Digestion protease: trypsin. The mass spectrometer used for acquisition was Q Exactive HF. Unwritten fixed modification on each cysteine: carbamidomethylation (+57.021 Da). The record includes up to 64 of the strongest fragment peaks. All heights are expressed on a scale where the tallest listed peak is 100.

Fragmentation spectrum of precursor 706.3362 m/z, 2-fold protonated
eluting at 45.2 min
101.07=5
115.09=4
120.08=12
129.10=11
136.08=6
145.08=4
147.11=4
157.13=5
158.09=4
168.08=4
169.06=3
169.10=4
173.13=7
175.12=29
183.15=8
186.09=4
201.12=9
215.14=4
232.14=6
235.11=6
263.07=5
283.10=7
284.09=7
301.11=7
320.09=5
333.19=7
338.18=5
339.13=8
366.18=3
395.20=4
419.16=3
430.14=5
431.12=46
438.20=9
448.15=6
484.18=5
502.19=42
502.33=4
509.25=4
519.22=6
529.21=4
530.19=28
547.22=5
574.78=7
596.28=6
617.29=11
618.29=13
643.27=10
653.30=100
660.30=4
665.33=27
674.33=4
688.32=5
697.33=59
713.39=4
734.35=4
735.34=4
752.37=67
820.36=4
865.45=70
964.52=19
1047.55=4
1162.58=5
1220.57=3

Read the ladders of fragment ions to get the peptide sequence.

Precursor m/z = 706.3362, charge = 2+, neutral mass = 1410.658 Da.

In the y series, reading runs from the C-terminus and begins at water plus a proton (19.018):
y1 175.12: +156.10 = R
y2 232.14: +57.02 = G
y3 395.20: +163.06 = Y
y4 509.25: +114.05 = N
y5 596.28: +87.03 = S
y6 653.30: +57.02 = G
y7 752.37: +99.07 = V
y8 865.45: +113.08 = L/I
y9 964.52: +99.07 = V
Intact peptide (MH+) less the final y ion: 447.15 = an open gap

Start at 1.007 (a proton) and follow the b series from the N-terminus:
b2 186.09: +185.08 = a gap consistent with A + N, or G + Q
b3 301.11: +115.02 = D
b4 448.15: +147.04 = M(+15.99)
b5 547.22: +99.07 = V
b6 660.30: +113.08 = L/I

Putting the steps together: [gap 185.08]DM[Oxidation]VLVGSNYGR. This is not a full sequence. L stands for leucine or isoleucine, which have the same mass.

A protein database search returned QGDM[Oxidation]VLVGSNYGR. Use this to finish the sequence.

The gap of 185.08 is QG, calculated 185.080.
The peptide's calculated mass is 1410.656 Da.

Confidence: high
Assignments:
- 175.12: y1
- 232.14: y2
- 395.20: y3
- 509.25: y4
- 596.28: y5
- 653.30: y6
- 752.37: y7
- 865.45: y8
- 964.52: y9
- 186.09: b2
- 301.11: b3
- 448.15: b4
- 547.22: b5
- 660.30: b6
- 734.35: y7-18
- 735.34: y7-17
- 1047.55: y10-64
- 1162.58: y11-64
- 168.08: b2-18
- 169.06: b2-17
- 283.10: b3-18
- 284.09: b3-17
- 430.14: b4-18
- 431.12: b4-17
- 529.21: b5-18
- 530.19: b5-17
- 643.27: b6-17
- 101.07: a1
- 158.09: a2
- 519.22: a5
- 697.33: prec-18^2+
- 263.07: internal DM[Oxidation]
- 320.09: internal GDM[Oxidation]
- 419.16: internal GDM[Oxidation]V
- 136.08: immonium Y